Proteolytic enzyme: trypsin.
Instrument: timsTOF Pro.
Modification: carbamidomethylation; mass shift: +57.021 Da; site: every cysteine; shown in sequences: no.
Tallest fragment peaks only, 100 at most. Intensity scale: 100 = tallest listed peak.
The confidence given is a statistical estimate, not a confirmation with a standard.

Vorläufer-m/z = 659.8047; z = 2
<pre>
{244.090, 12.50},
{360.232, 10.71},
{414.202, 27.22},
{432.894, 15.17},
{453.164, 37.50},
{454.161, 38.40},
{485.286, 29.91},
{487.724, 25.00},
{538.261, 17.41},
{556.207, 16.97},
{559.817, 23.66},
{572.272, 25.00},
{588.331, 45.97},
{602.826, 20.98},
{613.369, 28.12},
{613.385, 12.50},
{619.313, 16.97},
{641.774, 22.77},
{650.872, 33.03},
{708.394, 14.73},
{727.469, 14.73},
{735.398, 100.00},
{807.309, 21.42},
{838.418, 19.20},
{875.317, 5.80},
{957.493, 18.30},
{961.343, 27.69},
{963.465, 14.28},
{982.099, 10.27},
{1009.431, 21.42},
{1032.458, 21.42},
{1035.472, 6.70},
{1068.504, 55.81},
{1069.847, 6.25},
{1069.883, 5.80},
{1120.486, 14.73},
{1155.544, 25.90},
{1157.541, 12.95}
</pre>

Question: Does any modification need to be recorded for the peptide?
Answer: The answer is no.

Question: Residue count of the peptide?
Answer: 11 residues long.

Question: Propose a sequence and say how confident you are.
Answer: YSSDMFVENVK
Est. probability: 99%
Alternatives: n/a

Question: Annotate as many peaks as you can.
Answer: b4 453.164 | y5 588.331 | y6 735.398 | y8-H2O 963.465 | y9 1068.504 | y10 1155.544

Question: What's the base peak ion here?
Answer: The peak at m/z 735.398 comes from y6, that is, the last 6 residues (FVENVK), charge 1+.

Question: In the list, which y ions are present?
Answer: y5, y6, y9 and y10.

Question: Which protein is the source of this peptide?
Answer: Candidate alpha-glycosyltransferase Glycosyltransferase family 4 (Fjoh_0340, A5FN35), residues 347 to 357.